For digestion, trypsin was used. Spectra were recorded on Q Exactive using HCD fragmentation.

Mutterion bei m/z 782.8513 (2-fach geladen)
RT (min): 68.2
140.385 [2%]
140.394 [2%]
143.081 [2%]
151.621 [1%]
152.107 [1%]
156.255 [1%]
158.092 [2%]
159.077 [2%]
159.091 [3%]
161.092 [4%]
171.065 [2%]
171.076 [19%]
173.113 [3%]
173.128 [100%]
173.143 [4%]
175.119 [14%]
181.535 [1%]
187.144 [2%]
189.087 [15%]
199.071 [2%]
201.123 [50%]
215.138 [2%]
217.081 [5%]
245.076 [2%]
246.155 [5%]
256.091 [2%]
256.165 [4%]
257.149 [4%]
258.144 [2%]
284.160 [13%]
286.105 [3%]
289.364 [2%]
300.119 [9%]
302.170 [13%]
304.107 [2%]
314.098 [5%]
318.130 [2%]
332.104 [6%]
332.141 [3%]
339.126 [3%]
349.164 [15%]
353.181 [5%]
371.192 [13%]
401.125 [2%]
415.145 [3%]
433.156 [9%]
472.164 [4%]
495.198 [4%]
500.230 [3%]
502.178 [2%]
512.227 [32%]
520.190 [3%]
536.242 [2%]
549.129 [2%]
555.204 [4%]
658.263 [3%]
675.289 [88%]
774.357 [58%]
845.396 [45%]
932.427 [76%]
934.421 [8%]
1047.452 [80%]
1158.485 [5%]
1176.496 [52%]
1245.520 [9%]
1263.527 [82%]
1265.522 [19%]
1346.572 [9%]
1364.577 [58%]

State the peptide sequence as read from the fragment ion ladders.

A neutral mass of 1563.688 Da follows from the precursor at m/z 782.8513 with charge 2+.

y ladder as read from the C-terminus, with water plus a proton (19.018) as the base:
y1 175.119: +156.101 = R
y2 246.155: +71.036 = A
y3 349.164: +103.009 = C
y4 512.227: +163.063 = Y
y5 675.289: +163.062 = Y
y6 774.357: +99.068 = V
y7 845.396: +71.039 = A
y8 932.427: +87.031 = S
y9 1047.452: +115.025 = D
y10 1176.496: +129.044 = E
y11 1263.527: +87.031 = S
y12 1364.577: +101.050 = T
Step from the last y ion to MH+: 200.12 = a mass that would fit L/I + S, or T + V

Starting from a proton (1.007), the b series reads from the N-terminus:
b2 201.123: +200.116 = a mass that would fit L/I + S, or T + V
b3 302.170: +101.047 = T

From these steps alone: {200.116}TSEDSAVYYCAR.

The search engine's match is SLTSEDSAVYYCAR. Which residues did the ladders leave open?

Gap 200.116 -> SL (200.116)
Whole peptide: calculated 1563.688 Da, measured 1563.688.

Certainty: confident, 99%
Fragment matches: y1-NH3 = 158.092 | int SA = 159.077 | int TS-CO = 161.092 | int TS-H2O = 171.076 | a2 = 173.128 | y1 = 175.119 | int LT-CO = 187.144 | int TS = 189.087 | int SE-H2O = 199.071 | b2 = 201.123 | int LT = 215.138 | int SE = 217.081 | int ED = 245.076 | y2 = 246.155 | int SAV = 258.144 | b3-H2O = 284.160 | int TSE-H2O = 300.119 | b3 = 302.170 | int TSE = 318.130 | y3-NH3 = 332.141 | y3 = 349.164 | b4-H2O = 371.192 | int TSED = 433.156 | y4-NH3 = 495.198 | b5-H2O = 500.230 | y4 = 512.227 | y5-NH3 = 658.263 | y5 = 675.289 | y6 = 774.357 | y7 = 845.396 | y8 = 932.427 | y9 = 1047.452 | y10-H2O = 1158.485 | y10 = 1176.496 | y11-H2O = 1245.520 | y11 = 1263.527 | y12-H2O = 1346.572 | y12 = 1364.577